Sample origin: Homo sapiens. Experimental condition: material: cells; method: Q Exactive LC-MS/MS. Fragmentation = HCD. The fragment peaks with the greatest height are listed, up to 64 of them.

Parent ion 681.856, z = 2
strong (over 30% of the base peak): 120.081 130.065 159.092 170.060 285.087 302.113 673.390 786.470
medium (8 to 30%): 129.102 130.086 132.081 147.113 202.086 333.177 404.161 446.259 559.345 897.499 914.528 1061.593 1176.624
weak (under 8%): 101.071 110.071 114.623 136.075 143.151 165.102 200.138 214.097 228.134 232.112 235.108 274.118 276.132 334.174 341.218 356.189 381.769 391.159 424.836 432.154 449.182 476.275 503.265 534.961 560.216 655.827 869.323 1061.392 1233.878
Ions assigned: 147.113 -> y1 +K; 333.177 -> y3 +GE; 446.259 -> y4 +L; 559.345 -> y5 +I; 673.390 -> y6 +N; 786.470 -> y7 +I; 914.528 -> y8 +Q; 1061.593 -> y9 +F; 1176.624 -> y10 +D; 302.113 -> b2 +WD; 449.182 -> b3 +F; 129.102 -> y1-H2O; 130.086 -> y1-NH3; 897.499 -> y8-NH3; 560.216 -> b4-NH3; 274.118 -> a2; 200.138 -> IN-CO internal; 228.134 -> IN internal; 276.132 -> FQ internal; 341.218 -> INI internal; 356.189 -> QIN internal; 391.159 -> DFQ internal; 101.071 -> imm(Q); 120.081 -> imm(F); 159.092 -> imm(W)
Best match: WDFQINILGEK
Chance of being right: 99%
Alternatives: nothing close
Molecular formula: C64H95N15O18
Share of listed intensity explained: 68%
Protein's organism: Homo sapiens
Stretches of unproven order: G9-E10